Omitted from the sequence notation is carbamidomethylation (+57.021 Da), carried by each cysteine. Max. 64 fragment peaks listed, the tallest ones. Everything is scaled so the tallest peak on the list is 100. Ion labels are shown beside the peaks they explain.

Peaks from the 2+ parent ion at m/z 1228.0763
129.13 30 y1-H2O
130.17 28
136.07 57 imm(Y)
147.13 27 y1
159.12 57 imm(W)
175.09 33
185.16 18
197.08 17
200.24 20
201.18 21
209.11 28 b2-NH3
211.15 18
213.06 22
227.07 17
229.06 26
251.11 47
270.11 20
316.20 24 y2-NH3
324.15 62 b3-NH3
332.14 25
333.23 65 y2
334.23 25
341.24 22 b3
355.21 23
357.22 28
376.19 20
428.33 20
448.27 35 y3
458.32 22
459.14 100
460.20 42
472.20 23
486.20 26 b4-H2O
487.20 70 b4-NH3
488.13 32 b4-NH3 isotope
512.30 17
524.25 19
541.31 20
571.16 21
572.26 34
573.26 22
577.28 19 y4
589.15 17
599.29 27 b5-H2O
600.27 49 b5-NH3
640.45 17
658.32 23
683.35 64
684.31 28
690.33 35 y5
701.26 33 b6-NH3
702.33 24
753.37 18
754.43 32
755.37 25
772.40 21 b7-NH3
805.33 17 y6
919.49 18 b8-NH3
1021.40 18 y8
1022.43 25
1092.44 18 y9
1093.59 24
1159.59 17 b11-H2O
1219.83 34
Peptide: QPDYLTAFAGLWASEDLEDWK, near certain, 99%
Theoretical neutral mass: 2454.1380 Da; Mass error: +0.0 ppm; Share of listed intensity explained: 43%; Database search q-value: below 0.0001; From protein: PgPepO oligopeptidase Metallo peptidase MEROPS family M13 (MSMEI_0227, I7FCS2); Residues: 270-290; Measured neutral mass: 2454.138 Da; Order not fixed by the main ion series: Q1-D3, Y4-W12, S14-E15

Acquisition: The sample originates from Mycolicibacterium smegmatis. Sample conditions: material: whole cells; medium: Middlebrook 7H9; time: mid-exponential phase (OD600 0.8); genotype: nagA deletion mutant. The proteins were cleaved with trypsin. MS used: Orbitrap Fusion. MS2 resolution: low (0.5 m/z tolerance).